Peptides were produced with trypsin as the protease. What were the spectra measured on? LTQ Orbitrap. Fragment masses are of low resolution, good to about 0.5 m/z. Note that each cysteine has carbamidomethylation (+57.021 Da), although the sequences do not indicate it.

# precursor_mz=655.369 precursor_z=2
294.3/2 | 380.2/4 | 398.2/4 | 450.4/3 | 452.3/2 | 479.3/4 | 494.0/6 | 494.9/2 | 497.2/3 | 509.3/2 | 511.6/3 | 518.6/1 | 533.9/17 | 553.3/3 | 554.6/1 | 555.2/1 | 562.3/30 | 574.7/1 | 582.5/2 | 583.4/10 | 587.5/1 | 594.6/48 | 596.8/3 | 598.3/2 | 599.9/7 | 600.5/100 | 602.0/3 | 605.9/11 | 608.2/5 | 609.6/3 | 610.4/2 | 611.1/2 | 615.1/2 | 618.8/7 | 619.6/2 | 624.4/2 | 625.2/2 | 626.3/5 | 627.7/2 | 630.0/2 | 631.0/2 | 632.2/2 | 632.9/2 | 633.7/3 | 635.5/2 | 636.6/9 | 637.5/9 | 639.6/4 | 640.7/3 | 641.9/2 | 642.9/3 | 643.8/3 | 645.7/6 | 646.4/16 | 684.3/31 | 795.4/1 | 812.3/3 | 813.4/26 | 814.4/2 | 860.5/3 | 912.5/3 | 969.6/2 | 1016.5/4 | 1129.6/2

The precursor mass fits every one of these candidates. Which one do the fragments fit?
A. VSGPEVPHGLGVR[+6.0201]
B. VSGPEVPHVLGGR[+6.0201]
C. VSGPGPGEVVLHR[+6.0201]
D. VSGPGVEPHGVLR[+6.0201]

D. The b and y ions that match come to 7 for A, 5 for B, 9 for C and 16 for D.

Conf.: 99%
Fragment assignments:
y6	684.3
y11(2+)	562.3
y7	813.4
y10(2+)	533.9
precursor-H2O(2+)	646.4
y12(2+)	605.9
b7-H2O	608.2
b7	626.3
b11	1016.5
b5	398.2
b6-H2O	479.3
b5-H2O	380.2
y4	450.4
y8	912.5
b6	497.2
b9	860.5
y7 M+1	814.4
b12	1129.6